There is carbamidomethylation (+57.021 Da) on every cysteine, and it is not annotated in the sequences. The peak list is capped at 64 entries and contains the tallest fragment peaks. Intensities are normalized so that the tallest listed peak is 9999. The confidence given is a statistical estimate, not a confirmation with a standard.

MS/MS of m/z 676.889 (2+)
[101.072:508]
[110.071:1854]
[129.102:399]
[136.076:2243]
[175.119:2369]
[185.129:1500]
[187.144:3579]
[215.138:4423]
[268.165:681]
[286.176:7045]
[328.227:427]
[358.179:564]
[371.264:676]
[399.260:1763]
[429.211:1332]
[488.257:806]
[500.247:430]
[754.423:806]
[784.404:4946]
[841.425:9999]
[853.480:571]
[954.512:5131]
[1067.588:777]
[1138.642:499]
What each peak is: 101.072 imm Q; 175.119 y1; 185.129 internal-LA; 187.144 a2; 215.138 b2; 268.165 b3-H2O; 286.176 b3; 371.264 a4; 399.260 b4; 488.257 y5; 784.404 y8; 841.425 y9; 954.512 y10; 1067.588 y11; 1138.642 y12
Peptide call: TLALLGPAQGGQAR (confident, 99%)
Calculated mass: 1351.7572 Da
Intensity explained: 84%
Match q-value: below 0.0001
From protein: Holliday junction branch migration complex subunit RuvA (ruvA, A0AAJ5VE13)
Measured neutral mass: 1351.763 Da
Order not fixed by the main ion series: T1-L2, P7-Q9, G10-A13

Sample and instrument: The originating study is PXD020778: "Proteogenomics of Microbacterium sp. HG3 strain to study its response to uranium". The sample analysed here came from Microbacterium sp. The sample: strain: HG3. The enzyme used for digestion was trypsin. The data come from Q Exactive HF.